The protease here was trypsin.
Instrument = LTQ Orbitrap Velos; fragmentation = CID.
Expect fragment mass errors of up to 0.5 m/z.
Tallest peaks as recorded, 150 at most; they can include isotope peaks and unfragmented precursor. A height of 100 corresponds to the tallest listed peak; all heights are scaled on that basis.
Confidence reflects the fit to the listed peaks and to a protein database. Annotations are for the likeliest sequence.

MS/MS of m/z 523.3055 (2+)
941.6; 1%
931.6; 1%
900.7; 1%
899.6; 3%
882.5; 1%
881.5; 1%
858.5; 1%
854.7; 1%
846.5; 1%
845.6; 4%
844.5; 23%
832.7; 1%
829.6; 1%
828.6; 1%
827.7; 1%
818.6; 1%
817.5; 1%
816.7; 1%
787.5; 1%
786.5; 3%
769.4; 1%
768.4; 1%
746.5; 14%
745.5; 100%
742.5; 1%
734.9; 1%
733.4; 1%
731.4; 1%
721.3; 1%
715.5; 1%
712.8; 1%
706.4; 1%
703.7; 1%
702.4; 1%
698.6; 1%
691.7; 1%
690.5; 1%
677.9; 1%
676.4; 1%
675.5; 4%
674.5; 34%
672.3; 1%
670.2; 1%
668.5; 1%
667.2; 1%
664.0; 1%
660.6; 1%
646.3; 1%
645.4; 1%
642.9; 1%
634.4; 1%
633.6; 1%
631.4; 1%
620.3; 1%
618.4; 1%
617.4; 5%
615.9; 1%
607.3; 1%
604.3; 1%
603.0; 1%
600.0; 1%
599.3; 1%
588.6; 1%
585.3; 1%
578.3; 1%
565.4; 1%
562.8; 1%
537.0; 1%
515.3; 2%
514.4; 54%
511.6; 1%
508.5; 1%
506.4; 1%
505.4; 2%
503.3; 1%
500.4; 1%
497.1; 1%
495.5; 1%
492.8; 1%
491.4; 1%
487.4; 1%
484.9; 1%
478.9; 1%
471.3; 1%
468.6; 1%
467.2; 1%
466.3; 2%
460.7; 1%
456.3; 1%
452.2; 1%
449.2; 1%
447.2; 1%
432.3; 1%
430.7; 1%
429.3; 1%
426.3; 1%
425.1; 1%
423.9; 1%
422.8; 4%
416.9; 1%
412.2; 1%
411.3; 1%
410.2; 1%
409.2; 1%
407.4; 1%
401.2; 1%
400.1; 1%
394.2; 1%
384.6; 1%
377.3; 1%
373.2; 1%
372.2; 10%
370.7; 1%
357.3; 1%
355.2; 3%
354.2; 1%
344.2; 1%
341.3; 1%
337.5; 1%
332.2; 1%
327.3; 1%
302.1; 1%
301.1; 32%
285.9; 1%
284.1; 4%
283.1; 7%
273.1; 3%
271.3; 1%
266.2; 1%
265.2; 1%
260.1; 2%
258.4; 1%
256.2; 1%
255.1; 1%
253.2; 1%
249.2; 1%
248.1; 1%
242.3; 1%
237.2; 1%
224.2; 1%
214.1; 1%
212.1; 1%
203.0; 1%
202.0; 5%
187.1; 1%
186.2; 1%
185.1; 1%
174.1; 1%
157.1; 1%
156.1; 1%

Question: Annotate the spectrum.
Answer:
- 745.5: y7
- 514.4: parent-H2O^2+
- 674.5: y6
- 301.1: b3
- 844.5: y8
- 746.5: y7 iso1
- 372.2: b4
- 283.1: b3-H2O
- 617.4: y5
- 202.0: b2
- 675.5: y6 iso1
- 422.8: y8^2+
- 845.6: y8 iso1
- 899.6: b9
- 786.5: b8
- 273.1: a3
- 355.2: b4-NH3
- 466.3: y9^2+
- 373.2: b4 iso1
- 618.4: y5 iso1
- 900.7: b9 iso1
- 787.5: b8 iso1

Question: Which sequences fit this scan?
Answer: NSVAGPFIIK (confidence 99%)

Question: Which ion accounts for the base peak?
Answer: At m/z 745.5: y7, corresponding to the last 7 residues (AGPFIIK), charge 1+.